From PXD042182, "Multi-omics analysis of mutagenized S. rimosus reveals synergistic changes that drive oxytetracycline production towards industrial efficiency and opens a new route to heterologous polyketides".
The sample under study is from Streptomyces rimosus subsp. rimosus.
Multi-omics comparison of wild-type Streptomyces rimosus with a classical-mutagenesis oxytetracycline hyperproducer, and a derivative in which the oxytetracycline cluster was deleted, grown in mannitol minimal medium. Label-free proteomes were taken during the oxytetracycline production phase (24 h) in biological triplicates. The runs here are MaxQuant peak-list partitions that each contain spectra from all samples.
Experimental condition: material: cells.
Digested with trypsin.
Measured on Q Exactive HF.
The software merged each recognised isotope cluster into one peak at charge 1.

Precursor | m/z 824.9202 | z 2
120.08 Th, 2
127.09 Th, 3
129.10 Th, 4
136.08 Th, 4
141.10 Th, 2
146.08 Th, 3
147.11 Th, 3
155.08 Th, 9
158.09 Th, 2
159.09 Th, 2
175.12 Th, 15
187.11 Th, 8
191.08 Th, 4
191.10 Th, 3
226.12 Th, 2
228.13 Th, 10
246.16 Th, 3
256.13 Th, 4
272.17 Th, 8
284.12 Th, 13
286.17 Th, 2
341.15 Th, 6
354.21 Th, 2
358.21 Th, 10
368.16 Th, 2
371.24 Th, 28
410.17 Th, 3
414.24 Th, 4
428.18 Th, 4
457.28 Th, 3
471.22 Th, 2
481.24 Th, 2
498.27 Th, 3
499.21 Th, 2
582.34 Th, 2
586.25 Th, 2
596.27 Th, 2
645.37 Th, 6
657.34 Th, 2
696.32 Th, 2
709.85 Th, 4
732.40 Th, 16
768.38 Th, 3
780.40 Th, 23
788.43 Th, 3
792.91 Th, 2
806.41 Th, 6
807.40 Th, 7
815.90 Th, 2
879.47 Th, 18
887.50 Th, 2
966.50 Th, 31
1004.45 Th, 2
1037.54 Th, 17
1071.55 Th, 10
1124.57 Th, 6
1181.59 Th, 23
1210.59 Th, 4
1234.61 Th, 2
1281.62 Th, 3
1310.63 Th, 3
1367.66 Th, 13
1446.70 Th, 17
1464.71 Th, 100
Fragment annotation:
y1+	175.12
y2+	246.16
y7+	645.37
y8+	732.40
y9+	879.47
y10+	966.50
y11+	1037.54
y12+	1124.57
y13+	1181.59
y14+	1310.63
y15+	1367.66
y16+	1464.71
y17++	768.38
y1-NH3+	158.09
y16-H2O+	1446.70
internal-PG-CO	127.09
internal-PG	155.08
internal-SV	187.11
internal-APG	226.12
internal-PGE	284.12
internal-SVV	286.17
internal-PGEG	341.15
internal-PGEGS	428.18
internal-PGEGSA	499.21
F immonium	120.08
Best hit: LAPGEGSASFSGGSVVAR
ID confidence: firm, 99%
Modified residues: none | Monoisotopic mass: 1647.8216 Da | Precursor error: +2.5 ppm | Intensity explained: 64% | Protein: Thioesterase superfamily protein (SRIMR7_26695, A0ABY3Z7H6) | Protein positions: 27-44 | Observed mass: 1647.826 Da